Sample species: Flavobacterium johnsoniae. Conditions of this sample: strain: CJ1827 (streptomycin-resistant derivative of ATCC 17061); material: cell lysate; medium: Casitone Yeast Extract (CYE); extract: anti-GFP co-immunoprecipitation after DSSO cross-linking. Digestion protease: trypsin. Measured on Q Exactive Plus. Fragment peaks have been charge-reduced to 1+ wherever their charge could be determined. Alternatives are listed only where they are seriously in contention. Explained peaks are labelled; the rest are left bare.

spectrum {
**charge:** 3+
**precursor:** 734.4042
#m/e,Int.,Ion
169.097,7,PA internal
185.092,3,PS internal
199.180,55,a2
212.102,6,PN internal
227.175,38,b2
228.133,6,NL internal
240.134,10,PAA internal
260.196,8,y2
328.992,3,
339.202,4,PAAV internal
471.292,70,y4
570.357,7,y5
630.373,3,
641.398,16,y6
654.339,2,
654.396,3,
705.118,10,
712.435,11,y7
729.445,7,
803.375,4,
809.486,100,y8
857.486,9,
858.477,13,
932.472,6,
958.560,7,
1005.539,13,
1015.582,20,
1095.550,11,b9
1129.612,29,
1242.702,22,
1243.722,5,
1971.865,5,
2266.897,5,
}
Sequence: LLGDNQYKYPSIPAAVPNLK, probability 0.90
Formula: C102H161N25O29 | Calculated monoisotopic mass: 2200.1892 Da | Precursor mass error: +0.7 ppm | Backbone bonds with an ion: 8 of 19 | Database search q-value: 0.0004 | Protein: Uncharacterized lipoprotein YddW, UPF0748 family (SAMN05444388_106142, A0A1M5Q0T9) | Protein's organism: Flavobacterium johnsoniae | Observed mass: 2200.191 Da